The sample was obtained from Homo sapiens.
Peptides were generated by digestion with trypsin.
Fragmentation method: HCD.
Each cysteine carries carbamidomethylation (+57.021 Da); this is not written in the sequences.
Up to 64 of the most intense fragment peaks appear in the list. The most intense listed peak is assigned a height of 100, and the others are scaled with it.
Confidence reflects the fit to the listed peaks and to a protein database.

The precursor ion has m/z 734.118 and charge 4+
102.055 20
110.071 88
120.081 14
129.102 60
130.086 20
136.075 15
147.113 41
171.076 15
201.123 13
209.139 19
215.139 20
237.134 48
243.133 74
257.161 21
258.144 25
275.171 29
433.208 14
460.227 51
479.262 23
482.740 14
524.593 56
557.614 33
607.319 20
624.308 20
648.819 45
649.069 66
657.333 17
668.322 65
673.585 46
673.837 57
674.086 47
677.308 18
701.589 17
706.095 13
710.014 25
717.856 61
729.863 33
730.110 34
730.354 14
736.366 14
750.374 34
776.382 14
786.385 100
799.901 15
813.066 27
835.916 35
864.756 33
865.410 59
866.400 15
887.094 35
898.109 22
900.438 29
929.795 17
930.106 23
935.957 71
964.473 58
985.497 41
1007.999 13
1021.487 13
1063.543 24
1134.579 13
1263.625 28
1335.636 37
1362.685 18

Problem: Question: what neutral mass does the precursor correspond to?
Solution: By the relation M = (m/z − 1.00728) × 4, M is 2932.443 Da.

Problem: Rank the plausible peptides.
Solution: {"IEVHQEEVVAEVHVSTVEERTEEQK": 0.99}

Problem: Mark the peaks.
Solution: 786.39 [y13++], 110.07 [imm. H], 243.13 [b2], 935.96 [y16++], 649.07 [y22++++ isotope], 668.32 [y11++], 717.86 [y12++], 129.10 [y1-H2O], 865.41 [b7], 964.47 [b8], 673.84 [y23++++ isotope], 524.59 [y13+++], 460.23 [y7++], 237.13 [VH internal], 674.09 [y23++++ 2nd isotope], 673.59 [y23++++], 648.82 [y22++++], 985.50 [y17++], 147.11 [y1], 1335.64 [y11], 887.09 [b23+++], 835.92 [y14++], 750.37 [b13++], 730.11 [precursor-NH3++++ isotope], 729.86 [precursor-NH3++++], 864.76 [y22+++], 557.61 [y14+++], 900.44 [y15++], 275.17 [y2], 1263.63 [b11], 258.14 [y2-NH3], 1063.54 [b9], 479.26 [b4], 257.16 [y2-H2O], 102.06 [imm. E], 607.32 [b5], 130.09 [y1-NH3], 215.14 [a2], 624.31 [y16+++], 209.14 [VH-CO internal], 1362.69 [b12], 657.33 [y17+++], 929.80 [b24+++], 799.90 [b14++], 482.74 [b8++], 736.37 [b6], 776.38 [y20+++], 433.21 [b7++], 201.12 [TV internal], 1134.58 [b10], 1008.00 [b18++]